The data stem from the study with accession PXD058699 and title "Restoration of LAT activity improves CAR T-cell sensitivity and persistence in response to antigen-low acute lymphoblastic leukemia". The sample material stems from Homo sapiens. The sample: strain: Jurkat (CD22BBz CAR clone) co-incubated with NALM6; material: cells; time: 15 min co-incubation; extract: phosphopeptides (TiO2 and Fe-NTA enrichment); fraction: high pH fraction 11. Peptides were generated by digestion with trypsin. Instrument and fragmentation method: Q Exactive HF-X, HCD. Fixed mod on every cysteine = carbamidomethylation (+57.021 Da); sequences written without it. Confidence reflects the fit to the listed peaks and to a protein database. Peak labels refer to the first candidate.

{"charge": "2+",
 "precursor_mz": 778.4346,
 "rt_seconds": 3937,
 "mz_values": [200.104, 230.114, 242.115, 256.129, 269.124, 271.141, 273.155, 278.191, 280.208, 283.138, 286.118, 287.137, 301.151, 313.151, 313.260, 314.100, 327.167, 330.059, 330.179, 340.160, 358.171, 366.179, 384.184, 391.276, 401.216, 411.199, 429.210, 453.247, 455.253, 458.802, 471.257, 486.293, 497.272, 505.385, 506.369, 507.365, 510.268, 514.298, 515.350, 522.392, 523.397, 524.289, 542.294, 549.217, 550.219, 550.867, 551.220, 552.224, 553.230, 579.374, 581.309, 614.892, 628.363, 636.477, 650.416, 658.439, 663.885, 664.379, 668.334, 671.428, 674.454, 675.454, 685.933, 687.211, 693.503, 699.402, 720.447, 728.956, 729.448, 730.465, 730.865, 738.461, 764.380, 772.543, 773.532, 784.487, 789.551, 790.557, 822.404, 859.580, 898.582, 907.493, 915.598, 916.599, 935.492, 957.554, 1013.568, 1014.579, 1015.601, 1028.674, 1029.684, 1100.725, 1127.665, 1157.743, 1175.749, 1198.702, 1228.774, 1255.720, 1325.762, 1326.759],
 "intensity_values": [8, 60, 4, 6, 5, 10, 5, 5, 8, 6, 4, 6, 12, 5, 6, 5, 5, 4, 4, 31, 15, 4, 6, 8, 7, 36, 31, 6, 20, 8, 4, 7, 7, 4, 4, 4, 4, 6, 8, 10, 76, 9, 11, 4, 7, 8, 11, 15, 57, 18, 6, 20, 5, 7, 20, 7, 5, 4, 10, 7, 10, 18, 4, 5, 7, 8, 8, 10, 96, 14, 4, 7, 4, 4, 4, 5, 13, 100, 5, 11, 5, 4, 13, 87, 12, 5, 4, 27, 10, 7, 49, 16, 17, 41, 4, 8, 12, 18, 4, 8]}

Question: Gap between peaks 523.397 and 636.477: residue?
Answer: Gap: 113.080 | Match: leucine or isoleucine (L/I) | Residue mass: 113.084

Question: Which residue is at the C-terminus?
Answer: K, lysine.

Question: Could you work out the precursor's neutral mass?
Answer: It is 1554.855 Da, since (m/z − 1.00728) × 2 gives that value.

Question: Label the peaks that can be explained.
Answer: 200.10: int(AAG); 230.11: b(3); 271.14: int(AAAG); 273.16: a(4); 283.14: b(4)-18; 301.15: b(4); 313.26: y(2); 330.18: a(5); 340.16: b(5)-18; 358.17: b(5); 401.22: a(6); 411.20: b(6)-18; 429.21: b(6); 458.80: y(9)-98^2; 505.39: y(4)-18; 506.37: y(4)-17; 514.30: a(7); 515.35: y(10)-98^2; 523.40: y(4); 524.29: b(7)-18; 542.29: b(7); 550.87: y(11)-98^2; 579.37: y(12)-98^2; 581.31: b(8)-18; 614.89: y(13)-98^2; 628.36: y(12)^2; 636.48: y(5); 650.42: y(14)-98^2; 663.89: y(13)^2; 668.33: b(9)-98; 685.93: y(15)-98^2; 693.50: y(6); 699.40: y(14)^2; 729.45: p-98^2; 773.53: y(7)-17; 790.56: y(7); 859.58: y(8)-98; 916.60: y(9)-98; 935.49: b(12)-98; 957.55: y(8); 1014.58: y(9); 1029.68: y(10)-98; 1100.73: y(11)-98; 1127.67: y(10); 1157.74: y(12)-98; 1198.70: y(11); 1228.77: y(13)-98; 1255.72: y(12); 1326.76: y(13)

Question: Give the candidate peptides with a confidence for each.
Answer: SAAAGALGS[+79.9663]PGLPLR[+6.0201]K[+4.0251]
Reliability: near certain, 99%

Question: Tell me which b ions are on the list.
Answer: b3, b4, b5, b6 and b7.